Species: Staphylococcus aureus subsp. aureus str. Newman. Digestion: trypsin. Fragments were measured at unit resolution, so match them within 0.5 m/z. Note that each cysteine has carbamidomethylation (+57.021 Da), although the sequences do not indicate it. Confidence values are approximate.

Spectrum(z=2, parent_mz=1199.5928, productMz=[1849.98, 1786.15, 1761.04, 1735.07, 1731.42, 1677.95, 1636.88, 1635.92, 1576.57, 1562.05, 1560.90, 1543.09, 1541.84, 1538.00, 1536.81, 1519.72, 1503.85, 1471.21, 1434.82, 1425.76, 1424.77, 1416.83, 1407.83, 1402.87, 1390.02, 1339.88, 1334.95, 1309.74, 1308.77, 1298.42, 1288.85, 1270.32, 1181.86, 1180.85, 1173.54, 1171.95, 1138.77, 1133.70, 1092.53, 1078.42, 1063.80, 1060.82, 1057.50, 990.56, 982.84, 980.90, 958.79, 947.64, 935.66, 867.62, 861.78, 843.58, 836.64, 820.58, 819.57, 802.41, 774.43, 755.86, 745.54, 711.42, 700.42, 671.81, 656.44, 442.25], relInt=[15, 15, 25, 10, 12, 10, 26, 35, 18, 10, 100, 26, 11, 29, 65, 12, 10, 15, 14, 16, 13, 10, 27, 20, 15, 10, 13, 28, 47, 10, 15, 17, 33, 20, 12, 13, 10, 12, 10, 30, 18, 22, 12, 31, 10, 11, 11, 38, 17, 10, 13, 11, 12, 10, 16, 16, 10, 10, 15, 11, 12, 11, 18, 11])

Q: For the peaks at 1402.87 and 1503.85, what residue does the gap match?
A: The gap equals 100.98 and corresponds to threonine (T), which has a residue mass of 101.05.

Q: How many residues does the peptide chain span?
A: It contains 21 residues.

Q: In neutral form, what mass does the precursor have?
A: Multiplying (m/z − 1.00728) by 2 gives a neutral mass of 2397.171 Da.

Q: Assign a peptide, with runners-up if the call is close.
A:
1. EVDFFSIGTNDLIQYTLAADR(+10), near certain

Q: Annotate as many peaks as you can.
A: {"y4": 442.25, "y6": 656.44, "y7": 819.57, "a8": 867.62, "y8": 947.64, "y9": 1060.82, "b10-18": 1092.53, "y11": 1288.85, "y12": 1402.87, "b13-17": 1434.82, "y13": 1503.85, "y14": 1560.90, "y14 iso1": 1562.05, "y16": 1761.04}

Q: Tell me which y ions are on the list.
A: y4, y6, y7, y8, y9, y11, y12, y13, y14 and y16.

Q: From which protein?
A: Phosphoenolpyruvate-protein phosphotransferase (ptsI, P51183), residues 447 to 467; the same sequence is also encoded elsewhere (other genes: 3).